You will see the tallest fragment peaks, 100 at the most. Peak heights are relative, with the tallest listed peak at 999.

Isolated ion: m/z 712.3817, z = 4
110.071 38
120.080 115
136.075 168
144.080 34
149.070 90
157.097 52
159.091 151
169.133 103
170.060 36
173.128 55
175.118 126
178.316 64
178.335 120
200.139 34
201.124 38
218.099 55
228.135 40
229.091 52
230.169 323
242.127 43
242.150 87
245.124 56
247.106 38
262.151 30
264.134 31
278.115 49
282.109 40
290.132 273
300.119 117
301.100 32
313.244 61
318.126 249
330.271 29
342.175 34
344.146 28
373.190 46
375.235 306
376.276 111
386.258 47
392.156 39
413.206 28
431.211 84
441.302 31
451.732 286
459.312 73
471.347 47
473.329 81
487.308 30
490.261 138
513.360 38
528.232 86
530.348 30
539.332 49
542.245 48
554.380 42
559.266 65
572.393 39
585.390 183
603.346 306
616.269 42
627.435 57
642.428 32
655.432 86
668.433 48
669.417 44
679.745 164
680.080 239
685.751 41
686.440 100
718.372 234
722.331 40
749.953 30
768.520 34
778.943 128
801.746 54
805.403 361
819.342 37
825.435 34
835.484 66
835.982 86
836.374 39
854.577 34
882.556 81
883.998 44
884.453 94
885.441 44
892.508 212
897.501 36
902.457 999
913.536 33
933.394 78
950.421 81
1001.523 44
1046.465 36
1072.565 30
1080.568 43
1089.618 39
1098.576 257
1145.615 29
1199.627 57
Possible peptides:
* WMIQYNNLNLK[TMT6plex]TPVPSDIDISR (99%)
Modifications: a TMT 6/10/11-plex tag on K11
Calculated monoisotopic mass: 2845.4999 Da
Mass error: -0.8 ppm
Share of listed intensity explained: 73%
Bonds covered: 20 of 21
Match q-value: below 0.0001
Protein match: C-1-tetrahydrofolate synthase, cytoplasmic (MTHFD1, P11586)
Residues: 303-324
Organism: Homo sapiens
Residues whose order the peaks leave open: W1-M2
Peak labels:
imm(Y) 136.08
imm(W) 159.09
internal IS-CO 173.13
y1 175.12
internal NL-CO 200.14
internal IS 201.12
internal NL 228.14
internal NN 229.09
whole tag 230.17
internal IQ 242.15
y2-NH3 245.12
y2 262.15
internal YN 278.12
a2 290.13
b2-H2O 300.12
b2 318.13
internal NNL 342.18
internal DID 344.15
internal MIQ 373.19
y3 375.24
internal YNN 392.16
internal PSDI 413.21
b3 431.21
internal K[TMT6plex]T-H2O 441.30
y8^2+ 451.73
internal K[TMT6plex]T 459.31
internal LK[TMT6plex] 471.35
y4 490.26
internal PSDID 528.23
b4-NH3 542.25
b4 559.27
internal LK[TMT6plex]T 572.39
internal NLK[TMT6plex] 585.39
y5 603.35
internal K[TMT6plex]TPV 655.43
internal NLK[TMT6plex]T 686.44
y6 718.37
b5 722.33
y12^2+ 778.94
y7 805.40
b6-NH3 819.34
y13^2+ 835.48
y13^2+ isotope 835.98
b6 836.37
y14-NH3^2+ 884.00
y8-H2O 884.45
y14^2+ 892.51
y8 902.46
b7-NH3 933.39
b7 950.42
y9 1001.52
b8-NH3 1046.47
y10-H2O 1080.57
y10 1098.58
y11 1199.63

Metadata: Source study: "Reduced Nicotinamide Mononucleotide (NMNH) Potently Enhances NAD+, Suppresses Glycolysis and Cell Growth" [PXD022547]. In terms of species, the sample is from Homo sapiens. The digesting enzyme was trypsin. The instrument in this experiment was Orbitrap Fusion Lumos; ions were fragmented by HCD.